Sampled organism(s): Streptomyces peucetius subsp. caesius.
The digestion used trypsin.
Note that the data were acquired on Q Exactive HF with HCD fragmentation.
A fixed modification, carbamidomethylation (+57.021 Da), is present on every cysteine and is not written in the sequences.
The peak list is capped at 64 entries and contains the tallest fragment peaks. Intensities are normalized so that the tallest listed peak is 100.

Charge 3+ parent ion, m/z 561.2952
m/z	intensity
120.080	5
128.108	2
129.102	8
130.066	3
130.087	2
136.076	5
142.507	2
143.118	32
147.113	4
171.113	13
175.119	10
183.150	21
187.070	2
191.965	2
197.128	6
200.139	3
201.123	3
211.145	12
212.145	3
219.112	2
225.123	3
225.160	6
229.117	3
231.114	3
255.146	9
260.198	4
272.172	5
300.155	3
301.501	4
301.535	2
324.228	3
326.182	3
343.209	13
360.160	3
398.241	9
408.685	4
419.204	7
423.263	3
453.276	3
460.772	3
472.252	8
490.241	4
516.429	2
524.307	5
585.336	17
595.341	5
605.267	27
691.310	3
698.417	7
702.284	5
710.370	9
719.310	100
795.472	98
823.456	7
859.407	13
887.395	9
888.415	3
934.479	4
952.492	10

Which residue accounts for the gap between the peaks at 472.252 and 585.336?
Measured gap 113.084 versus residue mass 113.084: a match to leucine or isoleucine (L/I).

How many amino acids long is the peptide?
The peptide is 15 residues long.

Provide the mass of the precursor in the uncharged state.
Neutral mass: 1680.864 Da; formula: (m/z − 1.00728) × 3.

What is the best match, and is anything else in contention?
RFDADNPAPLIEAPR
Match probability: 0.99
Other candidates: n/a

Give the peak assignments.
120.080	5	Imm-F
128.108	2	none
129.102	8	none
130.066	3	none
130.087	2	none
136.076	5	none
142.507	2	none
143.118	32	none
147.113	4	none
171.113	13	none
175.119	10	y1
183.150	21	PL-28 internal
187.070	2	DA internal
191.965	2	none
197.128	6	none
200.139	3	none
201.123	3	none
211.145	12	PL internal
212.145	3	PL internal 13C
219.112	2	none
225.123	3	none
225.160	6	none
229.117	3	none
231.114	3	none
255.146	9	y2-17
260.198	4	none
272.172	5	y2
300.155	3	none
301.501	4	none
301.535	2	none
324.228	3	PLI internal
326.182	3	y3-17
343.209	13	y3
360.160	3	b6^2+
398.241	9	y7^2+
408.685	4	b7^2+
419.204	7	b3
423.263	3	none
453.276	3	none
460.772	3	none
472.252	8	y4
490.241	4	b4
516.429	2	none
524.307	5	PLIEA internal
585.336	17	y5
595.341	5	none
605.267	27	b5
691.310	3	none
698.417	7	y6
702.284	5	b6-17
710.370	9	none
719.310	100	b6
795.472	98	y7
823.456	7	none
859.407	13	a8
887.395	9	b8
888.415	3	none
934.479	4	none
952.492	10	none
Looks chimeric with: AVEIDTAYLK [z=2] - y1 147.113, b2 171.113, y2 260.198, b3 300.155, y3 423.263, y5 595.341, y6 710.370, y7 823.456